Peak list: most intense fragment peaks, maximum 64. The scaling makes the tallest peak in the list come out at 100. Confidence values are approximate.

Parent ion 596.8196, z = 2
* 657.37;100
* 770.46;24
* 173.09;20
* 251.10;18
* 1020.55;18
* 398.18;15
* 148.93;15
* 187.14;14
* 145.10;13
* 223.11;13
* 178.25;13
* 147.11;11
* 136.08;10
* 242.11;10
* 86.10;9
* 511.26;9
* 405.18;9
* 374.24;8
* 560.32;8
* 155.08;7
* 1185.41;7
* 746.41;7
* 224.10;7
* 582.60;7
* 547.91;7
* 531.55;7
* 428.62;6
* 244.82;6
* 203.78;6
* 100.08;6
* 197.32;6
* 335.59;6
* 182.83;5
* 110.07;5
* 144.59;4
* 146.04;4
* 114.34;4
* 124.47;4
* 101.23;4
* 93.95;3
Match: ATSYIPWNIK (prob. 99%)
Modified residues: none
Molecular formula: C57H85N13O15
Calculated monoisotopic mass: 1191.6288 Da
Share of listed intensity explained: 67%
Bond coverage: 6 of 9
Precursor neutral mass: 1191.625 Da
Peptide ends: one end was not made by the enzyme
Ions assigned: y5 657.37, y6 770.46, b2 173.09, int SY 251.10, y8 1020.55, int PWN 398.18, a2 145.10, int SY-CO 223.11, y1 147.11, Imm-Y 136.08, b3-H2O 242.11, Imm-L/I 86.10, int IPWN 511.26, b4-H2O 405.18, y3 374.24, y4 560.32, b2-H2O 155.08

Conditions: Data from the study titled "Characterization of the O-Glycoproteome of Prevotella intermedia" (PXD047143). The sample analysed here came from Prevotella intermedia ATCC 25611 = DSM 20706. Experimental condition: strain: ATCC 25611. Enzymatic digestion was performed using trypsin. Data were collected on Orbitrap Fusion Lumos.